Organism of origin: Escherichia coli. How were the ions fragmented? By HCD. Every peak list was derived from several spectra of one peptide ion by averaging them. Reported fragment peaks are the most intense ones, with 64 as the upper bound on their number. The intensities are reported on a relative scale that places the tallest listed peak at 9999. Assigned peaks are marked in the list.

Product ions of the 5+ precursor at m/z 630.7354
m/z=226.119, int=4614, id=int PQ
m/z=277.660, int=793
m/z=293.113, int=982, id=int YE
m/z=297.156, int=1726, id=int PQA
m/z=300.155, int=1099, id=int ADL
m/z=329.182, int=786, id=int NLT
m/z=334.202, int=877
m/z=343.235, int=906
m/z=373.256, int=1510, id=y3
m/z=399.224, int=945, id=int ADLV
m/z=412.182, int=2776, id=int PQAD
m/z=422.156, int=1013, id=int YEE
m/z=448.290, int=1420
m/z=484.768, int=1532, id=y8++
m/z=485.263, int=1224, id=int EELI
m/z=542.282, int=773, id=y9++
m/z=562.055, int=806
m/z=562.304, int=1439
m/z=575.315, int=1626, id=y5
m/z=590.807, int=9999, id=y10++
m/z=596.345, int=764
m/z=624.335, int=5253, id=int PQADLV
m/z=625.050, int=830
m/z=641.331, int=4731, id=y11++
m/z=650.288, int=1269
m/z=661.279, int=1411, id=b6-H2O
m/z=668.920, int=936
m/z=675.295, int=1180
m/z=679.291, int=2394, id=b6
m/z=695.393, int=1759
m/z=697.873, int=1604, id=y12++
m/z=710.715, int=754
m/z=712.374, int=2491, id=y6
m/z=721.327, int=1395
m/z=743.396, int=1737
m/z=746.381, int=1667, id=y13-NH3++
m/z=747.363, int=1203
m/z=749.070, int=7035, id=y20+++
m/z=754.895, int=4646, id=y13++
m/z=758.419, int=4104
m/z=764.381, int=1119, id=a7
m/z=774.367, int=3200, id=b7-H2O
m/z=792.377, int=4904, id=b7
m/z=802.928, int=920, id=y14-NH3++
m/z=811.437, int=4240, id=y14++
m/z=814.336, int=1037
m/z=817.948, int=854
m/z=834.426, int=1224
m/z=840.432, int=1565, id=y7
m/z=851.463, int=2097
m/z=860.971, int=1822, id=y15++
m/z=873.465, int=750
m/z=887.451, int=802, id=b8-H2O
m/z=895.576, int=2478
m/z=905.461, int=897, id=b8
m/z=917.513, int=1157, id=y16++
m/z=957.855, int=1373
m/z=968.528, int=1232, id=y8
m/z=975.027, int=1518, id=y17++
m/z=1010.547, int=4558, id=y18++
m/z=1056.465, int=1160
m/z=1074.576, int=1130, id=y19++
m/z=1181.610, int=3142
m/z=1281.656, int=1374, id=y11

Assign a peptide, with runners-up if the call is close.
VGTYEELIPQADLVINLTPDKQHSDVVR (prob. 0.99)

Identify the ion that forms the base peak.
m/z 590.807 is identified as y10++, representing the last 10 residues (PDKQHSDVVR), charge 2+.